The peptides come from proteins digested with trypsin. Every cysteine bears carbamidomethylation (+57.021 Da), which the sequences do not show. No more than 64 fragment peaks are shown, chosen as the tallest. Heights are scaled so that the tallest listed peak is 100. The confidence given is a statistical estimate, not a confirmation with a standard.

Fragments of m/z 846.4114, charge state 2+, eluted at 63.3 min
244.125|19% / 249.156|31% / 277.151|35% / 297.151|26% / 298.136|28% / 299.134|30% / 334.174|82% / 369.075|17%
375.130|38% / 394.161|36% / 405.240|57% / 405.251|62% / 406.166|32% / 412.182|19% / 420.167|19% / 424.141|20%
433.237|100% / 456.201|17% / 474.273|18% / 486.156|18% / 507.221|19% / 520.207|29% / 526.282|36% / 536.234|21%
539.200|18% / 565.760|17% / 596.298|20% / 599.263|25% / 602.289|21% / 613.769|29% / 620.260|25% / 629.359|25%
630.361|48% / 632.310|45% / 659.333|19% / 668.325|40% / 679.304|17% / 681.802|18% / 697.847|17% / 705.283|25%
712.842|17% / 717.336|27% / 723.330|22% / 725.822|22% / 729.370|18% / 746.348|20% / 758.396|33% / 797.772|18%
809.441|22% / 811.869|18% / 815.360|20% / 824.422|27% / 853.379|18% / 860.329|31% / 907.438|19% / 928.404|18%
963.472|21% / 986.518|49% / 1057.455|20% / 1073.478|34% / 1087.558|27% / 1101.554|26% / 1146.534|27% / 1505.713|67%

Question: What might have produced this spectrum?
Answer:
#1 YIGVPVEDINYNQPA	99%

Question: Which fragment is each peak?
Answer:
a2 249.156
b2 277.151
y3-H2O 297.151
y3-NH3 298.136
b3 334.174
int YNQ 406.166
y4-NH3 412.182
b4 433.237
int NYNQ 520.207
b6 629.359
b7 758.396
b9 986.518
b13 1505.713

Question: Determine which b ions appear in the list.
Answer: b2, b3, b4, b6, b7, b9 and b13.

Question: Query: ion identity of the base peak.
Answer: m/z 433.237, ion b4, the first 4 residues (YIGV), charge 1+.